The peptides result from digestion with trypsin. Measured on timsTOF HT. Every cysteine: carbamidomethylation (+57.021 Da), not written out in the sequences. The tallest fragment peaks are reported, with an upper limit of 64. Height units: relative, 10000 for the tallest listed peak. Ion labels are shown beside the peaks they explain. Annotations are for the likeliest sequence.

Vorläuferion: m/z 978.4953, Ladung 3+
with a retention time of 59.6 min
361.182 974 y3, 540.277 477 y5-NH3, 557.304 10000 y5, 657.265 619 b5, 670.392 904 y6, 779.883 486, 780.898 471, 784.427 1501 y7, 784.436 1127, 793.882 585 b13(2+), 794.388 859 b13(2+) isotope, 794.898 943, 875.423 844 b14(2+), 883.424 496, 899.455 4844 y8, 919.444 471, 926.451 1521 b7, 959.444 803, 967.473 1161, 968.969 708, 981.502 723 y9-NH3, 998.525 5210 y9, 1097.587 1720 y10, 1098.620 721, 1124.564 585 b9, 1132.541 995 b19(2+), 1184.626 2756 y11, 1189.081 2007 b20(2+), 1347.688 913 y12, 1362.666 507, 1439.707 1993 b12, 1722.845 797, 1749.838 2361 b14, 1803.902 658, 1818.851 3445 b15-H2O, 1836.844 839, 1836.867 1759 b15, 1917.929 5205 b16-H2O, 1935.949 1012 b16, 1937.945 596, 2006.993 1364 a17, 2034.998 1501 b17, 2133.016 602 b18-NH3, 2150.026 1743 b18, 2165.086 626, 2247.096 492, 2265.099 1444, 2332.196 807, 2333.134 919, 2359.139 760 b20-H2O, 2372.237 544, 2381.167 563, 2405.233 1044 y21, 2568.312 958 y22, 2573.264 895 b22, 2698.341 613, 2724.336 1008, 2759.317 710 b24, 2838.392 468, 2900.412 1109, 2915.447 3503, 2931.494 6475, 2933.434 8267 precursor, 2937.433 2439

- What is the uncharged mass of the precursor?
  M = (m/z − 1.00728) × 3 = 2932.464 Da.

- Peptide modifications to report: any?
  Yes, it carries deamidation on N12.

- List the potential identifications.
  AYMYQIRPTISN(deam)FYSVVDNLPVGER, probable, 95%

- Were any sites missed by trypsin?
  None.

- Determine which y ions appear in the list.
  y3, y5, y6, y7, y8, y9, y10, y11, y12, y21 and y22.

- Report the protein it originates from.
  Uncharacterized protein (D1632_12555, A0A3M7L8V1), residues 170 to 194.